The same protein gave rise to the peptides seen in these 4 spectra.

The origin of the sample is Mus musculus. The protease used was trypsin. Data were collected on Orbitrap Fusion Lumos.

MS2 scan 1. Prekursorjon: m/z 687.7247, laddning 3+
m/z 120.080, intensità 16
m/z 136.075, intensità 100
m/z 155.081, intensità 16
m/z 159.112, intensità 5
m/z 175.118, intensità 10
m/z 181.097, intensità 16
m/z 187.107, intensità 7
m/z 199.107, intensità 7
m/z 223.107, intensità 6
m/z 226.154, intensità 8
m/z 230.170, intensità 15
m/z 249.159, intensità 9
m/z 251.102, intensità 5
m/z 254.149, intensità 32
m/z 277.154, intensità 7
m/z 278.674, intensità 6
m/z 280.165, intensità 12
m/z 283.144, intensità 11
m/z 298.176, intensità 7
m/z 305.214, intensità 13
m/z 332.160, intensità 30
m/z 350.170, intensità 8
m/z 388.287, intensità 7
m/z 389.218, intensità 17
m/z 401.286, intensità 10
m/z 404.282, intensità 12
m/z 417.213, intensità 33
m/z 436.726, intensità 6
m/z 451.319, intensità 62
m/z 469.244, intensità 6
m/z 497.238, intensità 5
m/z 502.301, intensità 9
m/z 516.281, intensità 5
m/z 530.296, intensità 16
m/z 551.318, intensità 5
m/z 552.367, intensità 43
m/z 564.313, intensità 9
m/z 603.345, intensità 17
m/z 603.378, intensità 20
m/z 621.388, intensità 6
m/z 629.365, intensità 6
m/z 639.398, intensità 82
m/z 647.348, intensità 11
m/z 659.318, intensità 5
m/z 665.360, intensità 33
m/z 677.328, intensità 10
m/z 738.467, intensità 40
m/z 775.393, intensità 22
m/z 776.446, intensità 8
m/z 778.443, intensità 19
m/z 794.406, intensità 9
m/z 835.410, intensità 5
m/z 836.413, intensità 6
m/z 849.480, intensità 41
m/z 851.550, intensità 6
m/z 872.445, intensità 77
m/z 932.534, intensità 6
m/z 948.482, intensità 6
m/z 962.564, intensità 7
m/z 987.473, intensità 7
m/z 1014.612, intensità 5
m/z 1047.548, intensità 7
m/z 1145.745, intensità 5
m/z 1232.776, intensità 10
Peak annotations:
mz,ion
451.319,y(1) +K[+304.2071]
552.367,y(2) +T
639.398,y(3) +S
738.467,y(4) +V
851.550,y(5) +I
1014.612,y(6) +Y
187.107,b(2) +VS
350.170,b(3) +Y
497.238,b(4) +F
794.406,b(7) +PTV
948.482,b(9) +PG
1047.548,b(10) +V
621.388,y(3)-H2O
332.160,b(3)-H2O
677.328,b(6)-H2O
159.112,a(2)
469.244,a(4)
155.081,internal-PG
181.097,internal-PT-H2O
199.107,internal-PT
223.107,internal-SY-CO
249.159,internal-YI-CO
251.102,internal-SY
254.149,internal-VPG
277.154,internal-YI
280.165,internal-PTV-H2O
298.176,internal-PTV
417.213,internal-PGVY
530.296,internal-PGVYI
551.318,internal-PTVPGV
629.365,internal-PGVYIV
120.080,imm(F)
136.075,imm(Y)
305.214,intact tag
Possible peptides: {"VSYFPTVPGVYIVSTK[+304.2071]": 0.99}

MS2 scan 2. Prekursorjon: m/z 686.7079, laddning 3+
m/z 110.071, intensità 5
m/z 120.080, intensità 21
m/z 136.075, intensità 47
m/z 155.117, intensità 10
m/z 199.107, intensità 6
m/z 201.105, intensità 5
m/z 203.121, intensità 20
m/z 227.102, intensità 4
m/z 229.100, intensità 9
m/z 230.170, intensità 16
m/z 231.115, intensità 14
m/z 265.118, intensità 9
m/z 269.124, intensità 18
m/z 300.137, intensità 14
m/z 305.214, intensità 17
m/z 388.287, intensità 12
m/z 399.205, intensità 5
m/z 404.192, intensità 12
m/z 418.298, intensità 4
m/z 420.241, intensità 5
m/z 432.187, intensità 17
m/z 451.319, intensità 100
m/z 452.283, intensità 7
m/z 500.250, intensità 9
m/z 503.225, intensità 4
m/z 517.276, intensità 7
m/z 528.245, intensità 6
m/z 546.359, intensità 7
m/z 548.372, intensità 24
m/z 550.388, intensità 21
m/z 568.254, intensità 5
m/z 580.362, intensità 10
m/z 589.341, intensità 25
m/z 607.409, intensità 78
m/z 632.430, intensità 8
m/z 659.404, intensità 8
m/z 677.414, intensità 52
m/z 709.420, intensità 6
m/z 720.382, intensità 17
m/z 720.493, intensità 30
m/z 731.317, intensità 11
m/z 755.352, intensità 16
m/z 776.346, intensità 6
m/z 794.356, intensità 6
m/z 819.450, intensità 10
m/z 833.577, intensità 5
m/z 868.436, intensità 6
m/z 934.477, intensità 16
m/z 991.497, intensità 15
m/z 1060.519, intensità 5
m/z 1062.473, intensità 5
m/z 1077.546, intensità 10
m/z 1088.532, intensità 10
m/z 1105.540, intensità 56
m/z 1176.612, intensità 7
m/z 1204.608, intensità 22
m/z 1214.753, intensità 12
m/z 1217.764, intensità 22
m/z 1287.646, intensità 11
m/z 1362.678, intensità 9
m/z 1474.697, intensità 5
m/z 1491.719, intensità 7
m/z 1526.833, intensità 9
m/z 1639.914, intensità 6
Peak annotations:
mz,ion
451.319,y(1) +K[+304.2071]
550.388,y(2) +V
607.409,y(3) +G
720.493,y(4) +I
833.577,y(5) +L
231.115,b(2) +VM
794.356,b(7)
1062.473,b(10) +PGN
776.346,b(7)-H2O
203.121,a(2)
269.124,internal-PGN
300.137,internal-PMA
432.187,internal-PGNY
568.254,internal-PMAPGN
136.075,imm(Y)
305.214,intact tag
Possible peptides: {"VMYTPMAPGNYLIGVK[+304.2071]": 0.99}

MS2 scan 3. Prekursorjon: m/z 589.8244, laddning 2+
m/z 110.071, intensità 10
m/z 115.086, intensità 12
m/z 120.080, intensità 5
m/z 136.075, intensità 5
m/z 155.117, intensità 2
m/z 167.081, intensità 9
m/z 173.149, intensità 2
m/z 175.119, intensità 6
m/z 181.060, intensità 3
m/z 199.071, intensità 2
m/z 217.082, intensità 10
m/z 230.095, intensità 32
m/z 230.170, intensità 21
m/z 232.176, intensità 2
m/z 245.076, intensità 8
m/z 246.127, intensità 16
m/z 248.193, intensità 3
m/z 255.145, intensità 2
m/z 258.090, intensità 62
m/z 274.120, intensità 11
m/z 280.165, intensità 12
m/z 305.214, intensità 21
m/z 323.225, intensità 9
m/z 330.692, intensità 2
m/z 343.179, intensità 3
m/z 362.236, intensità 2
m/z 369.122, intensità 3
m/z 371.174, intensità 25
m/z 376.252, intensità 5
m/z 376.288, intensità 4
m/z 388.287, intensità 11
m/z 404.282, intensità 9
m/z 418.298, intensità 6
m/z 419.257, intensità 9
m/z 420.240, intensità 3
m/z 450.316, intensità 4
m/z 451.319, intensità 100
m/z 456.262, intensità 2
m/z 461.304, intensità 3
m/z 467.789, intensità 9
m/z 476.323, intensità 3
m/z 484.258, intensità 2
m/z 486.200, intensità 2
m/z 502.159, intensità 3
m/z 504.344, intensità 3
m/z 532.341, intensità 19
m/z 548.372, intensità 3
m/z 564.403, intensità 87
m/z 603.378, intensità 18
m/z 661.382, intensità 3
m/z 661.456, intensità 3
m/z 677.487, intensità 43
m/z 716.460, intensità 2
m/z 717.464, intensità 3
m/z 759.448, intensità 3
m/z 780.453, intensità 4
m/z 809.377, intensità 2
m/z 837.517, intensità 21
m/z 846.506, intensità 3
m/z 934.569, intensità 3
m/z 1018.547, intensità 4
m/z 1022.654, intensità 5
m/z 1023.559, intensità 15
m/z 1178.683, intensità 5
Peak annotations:
mz,ion
451.319,y(1) +K[+304.2071]
564.403,y(2) +L
677.487,y(3) +L
837.517,y(4) +C[+57.0215]
934.569,y(5) +P
467.789,y(5)^2
245.076,b(2) +DE
502.159,b(4) +PC[+57.0215]
217.082,a(2)
230.095,internal-PC[+57.0215]-CO
246.127,internal-C[+57.0215]L-CO
258.090,internal-PC[+57.0215]
274.120,internal-C[+57.0215]L
371.174,internal-PC[+57.0215]L
484.258,internal-PC[+57.0215]LL
305.214,intact tag
Possible peptides: {"DEPC[+57.0215]LLK[+304.2071]": 0.98}

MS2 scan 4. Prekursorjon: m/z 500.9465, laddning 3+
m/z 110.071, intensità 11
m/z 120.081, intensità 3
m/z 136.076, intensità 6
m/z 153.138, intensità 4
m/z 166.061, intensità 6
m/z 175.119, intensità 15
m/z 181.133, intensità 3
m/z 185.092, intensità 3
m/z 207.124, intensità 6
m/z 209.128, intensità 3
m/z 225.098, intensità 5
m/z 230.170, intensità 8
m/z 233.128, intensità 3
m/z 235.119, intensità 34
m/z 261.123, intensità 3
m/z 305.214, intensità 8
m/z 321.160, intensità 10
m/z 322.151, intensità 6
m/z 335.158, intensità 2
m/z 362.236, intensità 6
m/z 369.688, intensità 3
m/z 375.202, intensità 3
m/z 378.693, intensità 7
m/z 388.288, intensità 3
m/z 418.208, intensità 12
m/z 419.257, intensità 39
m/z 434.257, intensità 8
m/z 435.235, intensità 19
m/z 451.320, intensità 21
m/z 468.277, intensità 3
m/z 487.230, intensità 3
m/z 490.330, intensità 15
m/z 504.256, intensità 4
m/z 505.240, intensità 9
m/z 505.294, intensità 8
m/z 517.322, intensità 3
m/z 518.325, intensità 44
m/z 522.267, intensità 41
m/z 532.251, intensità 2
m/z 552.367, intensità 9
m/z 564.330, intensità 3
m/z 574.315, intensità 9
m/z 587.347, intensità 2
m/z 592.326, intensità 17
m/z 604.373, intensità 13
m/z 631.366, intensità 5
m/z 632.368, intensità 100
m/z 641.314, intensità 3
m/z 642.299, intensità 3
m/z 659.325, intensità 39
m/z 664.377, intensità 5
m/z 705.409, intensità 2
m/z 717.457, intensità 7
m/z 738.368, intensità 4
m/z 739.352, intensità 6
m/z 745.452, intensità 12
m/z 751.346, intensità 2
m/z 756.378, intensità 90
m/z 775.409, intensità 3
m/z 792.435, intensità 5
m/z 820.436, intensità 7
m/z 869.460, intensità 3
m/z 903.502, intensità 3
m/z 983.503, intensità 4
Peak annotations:
mz,ion
175.119,y(1) +R
435.235,y(3) +PY
522.267,y(4) +S
659.325,y(5) +H
756.378,y(6) +P
378.693,y(6)^2
869.460,y(7) +I
983.503,y(8) +N
362.236,b(1) +[+304.2071]-G
419.257,b(2) +G
518.325,b(3) +V
632.368,b(4) +N
745.452,b(5) +I
418.208,y(3)-NH3
504.256,y(4)-H2O
505.240,y(4)-NH3
641.314,y(5)-H2O
642.299,y(5)-NH3
738.368,y(6)-H2O
739.352,y(6)-NH3
369.688,y(6)-H2O^2
490.330,a(3)
604.373,a(4)
717.457,a(5)
185.092,internal-SP
207.124,internal-PH-CO
225.098,internal-HS
233.128,internal-PY-CO
235.119,internal-PH
261.123,internal-PY
322.151,internal-PHS
110.071,imm(H)
136.076,imm(Y)
305.214,intact tag
Possible peptides: {"[+304.2071]-GGVNIPHSPYR": 0.99}

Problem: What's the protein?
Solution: Filamin-B (Flnb, Q80X90).